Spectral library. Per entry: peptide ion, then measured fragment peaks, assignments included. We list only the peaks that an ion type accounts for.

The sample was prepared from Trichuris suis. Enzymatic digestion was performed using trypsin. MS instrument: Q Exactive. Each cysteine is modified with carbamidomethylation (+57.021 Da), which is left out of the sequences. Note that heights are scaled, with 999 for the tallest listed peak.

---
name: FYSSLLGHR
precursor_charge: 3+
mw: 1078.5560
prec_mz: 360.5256
m_z: [86.10,110.07,112.09,120.08,136.08,147.08,156.59,157.06,158.09,167.09,173.13,175.07,175.12,185.10,195.09,201.12,223.11,233.09,241.65,251.10,270.14,283.14,288.16,295.15,298.19,308.17,311.14,312.18,320.12,338.13,341.70,352.17,369.20,376.21,380.16,385.22,465.26,482.28,595.37,682.40,769.43]
intensity: [554,38,14,999,621,49,24,13,28,17,66,47,212,17,52,26,64,31,31,29,100,159,26,20,21,13,42,41,35,10,13,35,382,12,10,19,24,287,94,114,80]
ion: ["imm. L/I","imm. H","imm. R-NH3","imm. F","imm. Y","int. SS-CO","y2 2+","int. SS-H2O","y1-NH3","int. GH-CO","int. SL-CO","int. SS","y1","y3 2+","int. GH","int. SL","int. YS-CO","int. YS-H2O","y4 2+","int. YS","int. SSL-H2O","a2","int. SSL","y2-NH3","y5 2+","int. LGH","b2","y2","int. YSS-H2O","int. YSS","y6 2+","y3-NH3","y3","y7-H2O 2+","b3-H2O","y7 2+","y4-NH3","y4","y5","y6","y7"]
Chance of being right: 99%

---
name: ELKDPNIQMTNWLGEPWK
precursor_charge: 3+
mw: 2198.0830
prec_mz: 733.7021
m_z: [159.09,212.10,215.14,216.10,225.12,242.15,256.14,284.14,301.13,325.19,327.13,333.19,396.72,402.18,430.24,440.21,453.24,468.25,486.26,541.28,559.28,616.31,679.34,697.35,729.39,792.42,810.44,915.47,920.48,938.50,1029.51,1130.56,1244.58,1261.60,1372.63]
intensity: [274,149,157,81,52,54,211,357,57,77,79,176,66,46,999,68,60,335,128,110,61,563,404,275,386,152,141,209,68,98,187,225,64,180,45]
ion: ["imm. W","int. PN","a2","int. TN","b2-H2O","int. IQ","int. PW-CO","int. PW","int. NW","int. PNI","int. DPN","y2","b7-H2O 2+","int. TNW","y3","int. DPNI","int. PNIQ","b4-H2O","b4","y4-H2O","y4","y5","b6-H2O","b6","y6","b7-H2O","b7","y7","b8-H2O","b8","y8","y9","y10-NH3","y10","y11-NH3"]
Chance of being right: 99%

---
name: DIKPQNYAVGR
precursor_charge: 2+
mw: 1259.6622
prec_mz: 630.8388
m_z: [101.07,112.09,136.08,158.09,175.12,201.12,229.12,232.14,402.25,444.22,452.73,508.27,516.78,565.31,574.26,679.35,807.41,887.45,904.46,1032.56]
intensity: [23,29,55,32,182,177,22,28,33,34,142,28,174,43,23,96,63,37,999,41]
ion: ["imm. Q","imm. R-NH3","imm. Y","y1-NH3","y1","a2","b2","y2","y4","y8-NH3 2+","y8 2+","y9-NH3 2+","y9 2+","y5","int. PQNYA","y6","y7","y8-NH3","y8","y9"]
Chance of being right: 99%

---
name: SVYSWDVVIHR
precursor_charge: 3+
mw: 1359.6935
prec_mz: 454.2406
m_z: [110.07,136.08,159.09,159.11,175.12,187.11,223.11,246.12,251.10,251.15,274.12,295.15,302.11,312.18,389.15,425.26,462.76,524.33,552.21,623.40,738.43,924.51,1011.54]
intensity: [63,614,303,999,315,152,121,105,62,34,93,33,64,111,90,215,34,241,40,240,370,125,107]
ion: ["imm. H","imm. Y","imm. W","a2","y1","b2","int. YS-CO","int. SW-CO","int. YS","int. IH","int. SW","y2-NH3","int. WD","y2","int. SWD","y3","y7 2+","y4","int. YSWD","y5","y6","y7","y8"]
Chance of being right: 99%

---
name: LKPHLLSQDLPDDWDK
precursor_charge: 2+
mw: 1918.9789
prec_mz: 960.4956
m_z: [147.11,159.09,207.12,223.16,235.12,242.19,251.15,262.14,328.11,348.20,448.22,461.29,476.30,514.19,548.32,563.25,589.38,629.22,678.27,702.47,757.31,775.33,830.91,839.91,888.41,1003.44,1032.59,1114.47,1131.50,1145.67,1218.53,1331.61,1444.69,1472.78,1581.76,1678.82]
intensity: [181,85,94,46,999,45,105,204,129,266,268,132,68,52,50,238,40,227,52,44,75,715,62,429,332,123,111,64,42,106,369,339,269,47,59,84]
ion: ["y1","imm. W","int. PH-CO","int. HL-CO","int. PH","b2","int. HL","y2","int. PDD","int. PHL","y3","int. PHLL","b4","int. PDDW","int. PHLLS","y4","b5","int. PDDWD","y5","b6","y6-H2O","y6","y14-H2O 2+","y14 2+","y7","y8","b9","y9-NH3","y9","b10","y10","y11","y12","b13","y13","y14"]
Chance of being right: 99%